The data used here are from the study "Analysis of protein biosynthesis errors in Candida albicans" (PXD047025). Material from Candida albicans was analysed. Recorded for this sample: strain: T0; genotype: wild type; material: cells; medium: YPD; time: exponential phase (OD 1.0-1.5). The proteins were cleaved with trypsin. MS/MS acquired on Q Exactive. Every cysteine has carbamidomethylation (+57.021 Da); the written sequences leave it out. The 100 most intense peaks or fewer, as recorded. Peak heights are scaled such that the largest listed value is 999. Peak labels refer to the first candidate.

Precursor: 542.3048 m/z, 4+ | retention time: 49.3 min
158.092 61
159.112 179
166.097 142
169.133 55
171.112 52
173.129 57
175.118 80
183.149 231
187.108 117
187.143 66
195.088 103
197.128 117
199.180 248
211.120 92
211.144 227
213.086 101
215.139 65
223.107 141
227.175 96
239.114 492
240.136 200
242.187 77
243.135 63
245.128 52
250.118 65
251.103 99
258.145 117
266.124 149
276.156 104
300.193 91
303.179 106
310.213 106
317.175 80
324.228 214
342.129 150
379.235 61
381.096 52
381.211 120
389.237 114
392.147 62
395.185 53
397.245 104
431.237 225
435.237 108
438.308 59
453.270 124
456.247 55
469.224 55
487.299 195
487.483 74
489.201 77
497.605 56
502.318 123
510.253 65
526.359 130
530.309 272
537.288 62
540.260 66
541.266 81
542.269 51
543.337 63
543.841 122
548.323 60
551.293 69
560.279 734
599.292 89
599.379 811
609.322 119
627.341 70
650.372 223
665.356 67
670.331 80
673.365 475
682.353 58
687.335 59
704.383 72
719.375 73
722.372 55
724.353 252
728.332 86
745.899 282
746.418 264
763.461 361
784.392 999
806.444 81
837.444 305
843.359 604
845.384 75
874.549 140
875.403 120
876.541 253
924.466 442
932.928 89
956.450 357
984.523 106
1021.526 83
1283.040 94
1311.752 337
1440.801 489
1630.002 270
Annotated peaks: y2 276.16, y3 389.24, y4 502.32, y5 599.38, y5^2 300.19, y7 874.55, y12^2 745.90, y12^3 497.61, b2 239.11, b4 435.24, b5 548.32, y2-H2O 258.15, b5-H2O 530.31, a2 211.12
Top hit: HTPVLKPDEFQKFPLIEK (99%)
Mods: none | Error: +0.7 ppm | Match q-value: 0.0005 | Neutral mass: 2165.190 Da | Stretches of unproven order: H1-T2, P3-V4, P7-Q11, K12-F13, E17-K18